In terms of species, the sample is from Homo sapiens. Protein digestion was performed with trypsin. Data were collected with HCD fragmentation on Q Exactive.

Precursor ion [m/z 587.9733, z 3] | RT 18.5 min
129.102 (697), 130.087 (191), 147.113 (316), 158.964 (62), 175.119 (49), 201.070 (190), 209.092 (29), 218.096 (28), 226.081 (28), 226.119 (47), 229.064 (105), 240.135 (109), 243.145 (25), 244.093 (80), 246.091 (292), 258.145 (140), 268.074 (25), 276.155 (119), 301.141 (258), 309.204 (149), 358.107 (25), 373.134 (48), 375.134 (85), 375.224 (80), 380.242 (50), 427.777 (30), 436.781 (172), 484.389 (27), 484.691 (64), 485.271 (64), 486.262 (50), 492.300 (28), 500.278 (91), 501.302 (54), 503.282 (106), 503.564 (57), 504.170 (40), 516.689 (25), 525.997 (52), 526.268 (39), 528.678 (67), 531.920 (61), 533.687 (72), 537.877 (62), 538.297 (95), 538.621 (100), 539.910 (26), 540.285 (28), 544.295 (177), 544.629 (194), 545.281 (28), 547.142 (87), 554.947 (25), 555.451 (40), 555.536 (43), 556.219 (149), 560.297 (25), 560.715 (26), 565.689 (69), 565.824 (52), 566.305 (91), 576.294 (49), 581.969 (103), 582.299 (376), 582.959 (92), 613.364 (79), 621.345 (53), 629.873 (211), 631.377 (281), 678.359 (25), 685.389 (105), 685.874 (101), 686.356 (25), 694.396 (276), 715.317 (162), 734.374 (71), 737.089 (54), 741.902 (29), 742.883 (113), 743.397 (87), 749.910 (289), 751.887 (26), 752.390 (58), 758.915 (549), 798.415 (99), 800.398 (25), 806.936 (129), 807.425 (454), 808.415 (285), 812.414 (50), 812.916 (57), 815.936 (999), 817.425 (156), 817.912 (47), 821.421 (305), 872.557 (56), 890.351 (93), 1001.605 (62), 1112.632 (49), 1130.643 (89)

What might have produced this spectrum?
{"MNEEKEELKKQVEK": "99%"}

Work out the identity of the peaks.
- 147.113: y1+
- 276.155: y2+
- 375.224: y3+
- 503.282: y4+
- 631.377: y5+
- 380.242: y6++
- 872.557: y7+
- 436.781: y7++
- 1001.605: y8+
- 501.302: y8++
- 1130.643: y9+
- 565.824: y9++
- 629.873: y10++
- 694.396: y11++
- 758.915: y12++
- 815.936: y13++
- 544.295: y13+++
- 246.091: b2+
- 375.134: b3+
- 890.351: b7+
- 129.102: y1-H2O+
- 130.087: y1-NH3+
- 258.145: y2-H2O+
- 485.271: y4-H2O+
- 486.262: y4-NH3+
- 613.364: y5-H2O+
- 427.777: y7-H2O++
- 492.300: y8-H2O++
- 1112.632: y9-H2O+
- 685.389: y11-H2O++
- 685.874: y11-NH3++
- 749.910: y12-H2O++
- 806.936: y13-H2O++
- 807.425: y13-NH3++
- 229.064: b2-NH3+
- 358.107: b3-NH3+
- 218.096: a2+
- 581.969: precursor-H2O+++
- 582.299: precursor-NH3+++
- 226.081: internal-NE-H2O
- 244.093: internal-NE
- 373.134: internal-NEE
- 544.629: y13+++ iso1